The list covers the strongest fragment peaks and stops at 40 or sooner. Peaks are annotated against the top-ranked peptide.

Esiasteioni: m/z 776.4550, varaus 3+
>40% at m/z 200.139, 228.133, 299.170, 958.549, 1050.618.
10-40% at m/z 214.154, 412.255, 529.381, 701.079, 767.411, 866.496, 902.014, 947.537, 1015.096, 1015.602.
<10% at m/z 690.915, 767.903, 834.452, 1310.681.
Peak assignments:
- y4+, 529.381
- y12++, 690.915
- y15++ +HVD, 866.496
- y16++ +A, 902.014
- y17++ +I, 958.549
- y18++ +I, 1015.096
- y19++ +A, 1050.618
- b2+ +NI, 228.133
- b3+ +A, 299.170
- b4+ +I, 412.255
- b9+, 947.537
- a2+, 200.139
- y18++ iso1, 1015.602
Possible sequences:
- NIAIIAHVDHGKTTLVDKLLR: highly likely, 90%
Modifications: none | Monoisotopic mass: 2326.3485 Da | Share of listed intensity explained: 92% | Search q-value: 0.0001 | Precursor neutral mass: 2326.343 Da | Stretches of unproven order: N1-I2, H7-D9, H10-D17, K18-R21

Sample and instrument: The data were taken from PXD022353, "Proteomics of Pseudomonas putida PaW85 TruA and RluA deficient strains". Sample species: Pseudomonas putida KT2440. Sample conditions: strain: PaW85 (KT2440 isogenic); material: whole cells; genotype: truA deletion; medium: M9 glucose + casamino acids; time: mid-log phase. Digestion: trypsin. These spectra were measured on LTQ Orbitrap XL.